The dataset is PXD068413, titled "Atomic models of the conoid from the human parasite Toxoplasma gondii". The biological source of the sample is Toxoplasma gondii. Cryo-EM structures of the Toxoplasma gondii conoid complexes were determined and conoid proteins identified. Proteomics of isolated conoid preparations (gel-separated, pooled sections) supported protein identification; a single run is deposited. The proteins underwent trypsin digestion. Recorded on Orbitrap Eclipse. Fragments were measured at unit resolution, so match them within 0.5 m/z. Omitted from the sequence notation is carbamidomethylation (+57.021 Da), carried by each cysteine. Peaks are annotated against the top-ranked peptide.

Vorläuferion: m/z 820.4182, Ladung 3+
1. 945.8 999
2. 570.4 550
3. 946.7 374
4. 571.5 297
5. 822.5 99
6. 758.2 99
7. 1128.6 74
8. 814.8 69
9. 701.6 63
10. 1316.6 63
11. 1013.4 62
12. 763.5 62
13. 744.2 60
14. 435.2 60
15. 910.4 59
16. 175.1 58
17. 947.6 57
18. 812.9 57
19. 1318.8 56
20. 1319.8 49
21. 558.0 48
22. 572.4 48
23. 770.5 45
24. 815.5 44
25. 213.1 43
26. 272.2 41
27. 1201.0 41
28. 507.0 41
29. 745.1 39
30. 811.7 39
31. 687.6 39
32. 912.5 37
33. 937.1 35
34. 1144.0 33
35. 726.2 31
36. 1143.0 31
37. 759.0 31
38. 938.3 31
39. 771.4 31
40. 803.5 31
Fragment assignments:
- 175.1: y(1)
- 570.4: y(5)
- 1318.8: y(11)
- 1013.4: y(17)++
- 435.2: b(3)
- 507.0: b(8)++
- 701.6: b(11)++
- 758.2: b(12)++
- 770.5: b(6)-NH3
- 945.8: b(15)++ or y(8)
- 1319.8: y(11) isotope
Call: RYDRPVPQEPYIPYDPNALR 0.90
Mods: none | Chemical formula: C112H167N31O32 | Mass error: -2.7 ppm | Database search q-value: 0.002 | Taxon: Toxoplasma gondii | Neutral mass: 2458.233 Da